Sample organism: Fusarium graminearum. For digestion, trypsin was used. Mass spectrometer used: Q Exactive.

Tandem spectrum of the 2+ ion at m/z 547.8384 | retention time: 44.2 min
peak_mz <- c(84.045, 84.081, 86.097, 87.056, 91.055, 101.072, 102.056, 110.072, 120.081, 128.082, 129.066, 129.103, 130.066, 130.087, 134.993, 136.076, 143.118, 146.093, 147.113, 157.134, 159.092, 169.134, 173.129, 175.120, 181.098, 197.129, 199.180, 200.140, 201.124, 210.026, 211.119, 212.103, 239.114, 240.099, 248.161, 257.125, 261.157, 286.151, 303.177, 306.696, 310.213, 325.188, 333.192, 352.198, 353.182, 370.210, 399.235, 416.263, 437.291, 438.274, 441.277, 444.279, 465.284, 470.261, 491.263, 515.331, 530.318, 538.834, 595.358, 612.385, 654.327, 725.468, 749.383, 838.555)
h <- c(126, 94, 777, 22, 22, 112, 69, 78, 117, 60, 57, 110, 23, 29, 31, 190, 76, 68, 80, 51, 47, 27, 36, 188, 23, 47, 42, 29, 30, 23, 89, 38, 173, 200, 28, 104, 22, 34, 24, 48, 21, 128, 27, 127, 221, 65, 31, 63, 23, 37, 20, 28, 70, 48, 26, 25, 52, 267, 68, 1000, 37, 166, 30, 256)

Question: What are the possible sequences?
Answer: QQLIPVLQR [99%]

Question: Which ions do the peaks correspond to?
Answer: {"612.385": "y5", "86.097": "Imm-L/I", "538.834": "prec-H2O++", "838.555": "y7", "353.182": "b3-NH3", "240.099": "b2-NH3", "175.120": "y1", "239.114": "b2-H2O", "725.468": "y6", "352.198": "b3-H2O", "84.045": "Imm-Q-NH3", "101.072": "a1", "257.125": "b2", "465.284": "b4-H2O", "595.358": "y5-NH3", "370.210": "b3", "416.263": "y3", "306.696": "y5++", "197.129": "internal-PV", "438.274": "internal-PVLQ", "286.151": "y2-NH3", "399.235": "y3-NH3", "169.134": "internal-PV-CO", "515.331": "y4", "303.177": "y2", "310.213": "internal-IPV"}